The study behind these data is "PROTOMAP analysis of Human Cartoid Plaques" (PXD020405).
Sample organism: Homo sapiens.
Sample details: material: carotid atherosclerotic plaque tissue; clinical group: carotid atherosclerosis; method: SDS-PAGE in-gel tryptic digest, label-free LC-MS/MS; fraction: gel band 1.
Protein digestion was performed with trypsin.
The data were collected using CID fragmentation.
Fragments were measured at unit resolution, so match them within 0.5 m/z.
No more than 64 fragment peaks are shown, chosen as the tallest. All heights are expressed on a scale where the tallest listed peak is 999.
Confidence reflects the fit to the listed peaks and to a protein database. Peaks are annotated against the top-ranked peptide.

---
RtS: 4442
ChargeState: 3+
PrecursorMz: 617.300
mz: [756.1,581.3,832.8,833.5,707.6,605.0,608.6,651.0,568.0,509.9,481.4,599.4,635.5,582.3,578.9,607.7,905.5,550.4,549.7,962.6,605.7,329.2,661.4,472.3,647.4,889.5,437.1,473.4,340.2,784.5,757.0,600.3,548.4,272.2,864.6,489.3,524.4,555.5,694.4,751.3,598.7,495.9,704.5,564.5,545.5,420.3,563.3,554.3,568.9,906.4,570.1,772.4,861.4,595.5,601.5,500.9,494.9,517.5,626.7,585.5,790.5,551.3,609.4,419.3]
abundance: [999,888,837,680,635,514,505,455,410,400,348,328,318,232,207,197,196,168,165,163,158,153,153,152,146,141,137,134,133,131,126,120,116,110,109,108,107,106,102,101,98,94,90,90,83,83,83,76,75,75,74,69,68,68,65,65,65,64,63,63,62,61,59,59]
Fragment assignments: 524.4 y(4), 581.3 y(5), 694.4 y(6), 864.6 y(8), 481.4 y(9)^2+, 509.9 y(10)^2+, 651.0 y(13)^2+, 707.6 y(14)^2+, 756.1 y(15)^2+, 784.5 y(16)^2+, 340.2 b(4), 607.7 b(7), 704.5 b(8), 889.5 b(10), 578.9 b(13)^2+, 635.5 b(14)^2+, 564.5 y(5)-NH3, 500.9 y(10)-H2O^2+, 419.3 b(5)-H2O, 420.3 b(5)-NH3, 626.7 b(14)-H2O^2+, 550.4 b(6) or b(12)^2+, 832.8 y(17)^2+ or b(9), 582.3 y(5) isotope
Ranking:
1. GQPGPP(ox)GPQGPP(ox)GIGYEGR | moderate, 80%